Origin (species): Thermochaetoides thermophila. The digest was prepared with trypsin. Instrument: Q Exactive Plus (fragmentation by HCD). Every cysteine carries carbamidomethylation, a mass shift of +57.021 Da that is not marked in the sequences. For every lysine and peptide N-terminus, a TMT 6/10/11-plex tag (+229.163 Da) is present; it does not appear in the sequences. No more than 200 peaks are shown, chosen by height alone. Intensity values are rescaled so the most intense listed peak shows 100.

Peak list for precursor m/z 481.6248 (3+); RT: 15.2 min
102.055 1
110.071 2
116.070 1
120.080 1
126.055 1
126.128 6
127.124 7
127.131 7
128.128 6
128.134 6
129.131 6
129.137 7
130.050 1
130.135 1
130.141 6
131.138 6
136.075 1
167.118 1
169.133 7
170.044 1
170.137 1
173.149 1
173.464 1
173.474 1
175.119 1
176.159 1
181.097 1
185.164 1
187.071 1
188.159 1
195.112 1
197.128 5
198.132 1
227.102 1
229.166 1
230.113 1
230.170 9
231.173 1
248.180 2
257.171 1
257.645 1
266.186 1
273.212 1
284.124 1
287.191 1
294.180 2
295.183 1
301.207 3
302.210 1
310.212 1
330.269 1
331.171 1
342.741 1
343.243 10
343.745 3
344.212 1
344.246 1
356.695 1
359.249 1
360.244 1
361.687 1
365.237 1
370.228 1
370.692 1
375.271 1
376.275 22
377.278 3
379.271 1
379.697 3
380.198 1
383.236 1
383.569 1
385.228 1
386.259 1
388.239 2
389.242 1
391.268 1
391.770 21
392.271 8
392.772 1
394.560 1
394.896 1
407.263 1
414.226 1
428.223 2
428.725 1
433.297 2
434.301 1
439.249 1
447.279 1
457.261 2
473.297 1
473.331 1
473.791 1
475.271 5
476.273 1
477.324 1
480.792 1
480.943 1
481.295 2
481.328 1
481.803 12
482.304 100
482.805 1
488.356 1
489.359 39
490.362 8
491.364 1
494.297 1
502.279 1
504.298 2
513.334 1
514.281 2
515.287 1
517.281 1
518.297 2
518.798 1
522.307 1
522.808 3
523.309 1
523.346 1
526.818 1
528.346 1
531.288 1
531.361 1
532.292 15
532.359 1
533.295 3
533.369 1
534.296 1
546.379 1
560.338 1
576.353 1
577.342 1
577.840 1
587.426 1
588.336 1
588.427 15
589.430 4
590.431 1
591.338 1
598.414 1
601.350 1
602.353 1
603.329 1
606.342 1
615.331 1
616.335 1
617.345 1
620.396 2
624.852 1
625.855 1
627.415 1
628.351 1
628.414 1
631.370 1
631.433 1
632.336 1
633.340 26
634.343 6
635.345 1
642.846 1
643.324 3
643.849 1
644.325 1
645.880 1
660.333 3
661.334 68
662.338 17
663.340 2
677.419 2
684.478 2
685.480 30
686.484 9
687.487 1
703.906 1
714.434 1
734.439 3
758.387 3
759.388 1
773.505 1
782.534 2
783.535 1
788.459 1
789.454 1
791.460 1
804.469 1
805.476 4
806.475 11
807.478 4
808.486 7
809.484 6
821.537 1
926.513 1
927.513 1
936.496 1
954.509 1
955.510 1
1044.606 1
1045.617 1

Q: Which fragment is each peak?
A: Imm-E at 102.06, tag reporter at 126.13, tag reporter at 127.12, tag reporter at 127.13, tag reporter at 128.13, tag reporter at 128.13, tag reporter at 129.13, tag reporter at 129.14, tag reporter at 130.14, tag reporter at 130.14, tag reporter at 131.14, internal-PP-CO at 167.12, internal-PV-CO at 169.13, internal-PV-CO iso1 at 170.14, internal-GE at 187.07, internal-PP at 195.11, internal-PV at 197.13, internal-PV iso1 at 198.13, internal-EP at 227.10, cleaved tag at 230.17, cleaved tag iso1 at 231.17, a1 at 273.21, internal-GEP at 284.12, internal-PPV at 294.18, internal-PPV iso1 at 295.18, b1 at 301.21, b1 iso1 at 302.21, internal-PVI at 310.21, y4++ at 343.24, y4++ iso1 at 343.75, y4++ iso2 at 344.25, y1-NH3 at 359.25, a2 at 360.24, b2-H2O at 370.23, y1 at 376.28, y1 iso1 at 377.28, b2 at 388.24, b2 iso1 at 389.24, y5++ at 391.77, y5++ iso1 at 392.27, y5++ iso2 at 392.77, internal-PPVI at 407.26, a3 at 447.28, b3-H2O at 457.26, b3 at 475.27, b3 iso1 at 476.27, y2 at 489.36, y2 iso1 at 490.36, y2 iso2 at 491.36, a4 at 504.30, b4-H2O at 514.28, b4-H2O iso1 at 515.29, b4 at 532.29, b4 iso1 at 533.30, b4 iso2 at 534.30, y3 at 588.43, y3 iso1 at 589.43, y3 iso2 at 590.43, a5 at 633.34, a5 iso1 at 634.34, a5 iso2 at 635.35, b5-H2O at 643.32, b5-H2O iso1 at 644.33, b5 at 661.33, b5 iso1 at 662.34, b5 iso2 at 663.34, y4 at 685.48, y4 iso1 at 686.48, y4 iso2 at 687.49, b6 at 758.39, b6 iso1 at 759.39, y5 at 782.53, y5 iso1 at 783.54, a8 at 926.51, a8 iso1 at 927.51, b8-H2O at 936.50, b8 at 954.51, b8 iso1 at 955.51

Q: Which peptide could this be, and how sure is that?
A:
* ASSGEPPVIK: 0.99